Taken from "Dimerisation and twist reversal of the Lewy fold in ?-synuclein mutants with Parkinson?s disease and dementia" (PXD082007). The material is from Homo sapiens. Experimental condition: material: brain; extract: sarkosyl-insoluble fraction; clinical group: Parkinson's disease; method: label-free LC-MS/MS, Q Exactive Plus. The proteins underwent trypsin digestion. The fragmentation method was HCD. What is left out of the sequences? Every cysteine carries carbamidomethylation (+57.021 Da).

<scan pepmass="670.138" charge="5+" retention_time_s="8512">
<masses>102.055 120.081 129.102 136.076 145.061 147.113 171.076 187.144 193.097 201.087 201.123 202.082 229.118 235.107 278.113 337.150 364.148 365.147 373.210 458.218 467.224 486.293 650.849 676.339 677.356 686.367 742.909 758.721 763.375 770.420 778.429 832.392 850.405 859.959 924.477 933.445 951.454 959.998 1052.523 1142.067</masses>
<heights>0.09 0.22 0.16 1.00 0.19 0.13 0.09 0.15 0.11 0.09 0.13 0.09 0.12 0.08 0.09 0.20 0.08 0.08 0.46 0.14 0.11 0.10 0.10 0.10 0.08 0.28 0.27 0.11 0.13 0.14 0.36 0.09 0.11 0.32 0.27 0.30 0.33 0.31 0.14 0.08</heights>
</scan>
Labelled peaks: 147.113 y1 +K; 373.210 y3 +PE; 486.293 y4 +L; 650.849 y11^2; 686.367 y12^2 +A; 742.909 y13^2 +L; 778.429 y14^2 +A; 859.959 y15^2 +Y; 924.477 y16^2 +E; 959.998 y17^2 +A; 1142.067 y21^2; 676.339 b6; 763.375 b7 +S; 850.405 b8 +S; 951.454 b9 +T; 129.102 y1-18; 677.356 y12-18^2; 832.392 b8-18; 933.445 b9-18; 467.224 b9-18^2; 145.061 a2; 201.087 int. AE; 201.123 int. IS; 202.082 int. SGG; 235.107 int. YA; 278.113 int. GGY; 364.148 int. YAE; 365.147 int. SGGY; 102.055 immonium E; 120.081 immonium F; 136.076 immonium Y
Match: GDRVFTSSTISGGYAEYALAADHTVYKLPEK 99%
PTMs: none | Formula: C150H228N38O49 | Calculated monoisotopic mass: 3345.6517 Da | Intensity explained: 84% | Bond coverage: 15 of 30 | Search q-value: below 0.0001 | From protein: Quinone oxidoreductase (CRYZ, Q08257) | Location: 90-120 | Protein's organism: Homo sapiens | Neutral mass: 3345.654 Da | Order taken from the database: G1-T6, S11-Y14, A21-K27, P29-E30